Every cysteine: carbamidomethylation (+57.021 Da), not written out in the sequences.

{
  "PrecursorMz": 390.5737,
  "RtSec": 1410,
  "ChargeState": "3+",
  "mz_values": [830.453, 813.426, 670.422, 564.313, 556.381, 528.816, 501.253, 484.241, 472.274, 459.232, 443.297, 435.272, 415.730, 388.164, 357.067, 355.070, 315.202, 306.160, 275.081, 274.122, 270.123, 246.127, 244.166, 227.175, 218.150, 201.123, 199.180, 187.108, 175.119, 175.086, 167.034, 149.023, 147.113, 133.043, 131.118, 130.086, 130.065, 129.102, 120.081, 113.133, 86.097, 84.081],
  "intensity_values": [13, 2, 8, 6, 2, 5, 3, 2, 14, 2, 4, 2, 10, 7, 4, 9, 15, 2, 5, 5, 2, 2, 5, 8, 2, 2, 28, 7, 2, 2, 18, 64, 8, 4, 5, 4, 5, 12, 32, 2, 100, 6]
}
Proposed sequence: ILLCNLKPAK, secure, 99%
Modified residues: only the fixed ones; Chemical formula: C53H96N14O13S; Calculated monoisotopic mass: 1168.7002 Da; Mass error: -0.8 ppm; Explained intensity: 60%; Bonds covered: 9 of 9; Protein match: Aminoacyl tRNA synthase complex-interacting multifunctional protein 1 (AIMP1, Q12904); Location: 208-217; Measured neutral mass: 1168.699 Da; Residues whose order the peaks leave open: none
Fragment ions:
imm. K-NH3: 84.081
imm. L/I: 86.097
y1-H2O: 129.102
y1-NH3: 130.086
imm. C(cam): 133.043
y1: 147.113
a2: 199.180
y2-NH3: 201.123
y2: 218.150
b2: 227.175
int. LC-CO: 246.127
int. LC: 274.122
int. CN: 275.081
y3: 315.202
int. LCN: 388.164
y7++: 415.730
y4: 443.297
y8++: 472.274
y9++: 528.816
y5: 556.381
y6: 670.422
y7-NH3: 813.426
y7: 830.453

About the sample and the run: Species sampled: Homo sapiens. Recorded for this sample: run type: fraction series; strain: Hep3B; material: cells; health: hepatocellular carcinoma; method: Q Exactive, data-dependent LC-MS/MS; fraction: fraction 19. Fragmentation was done with HCD.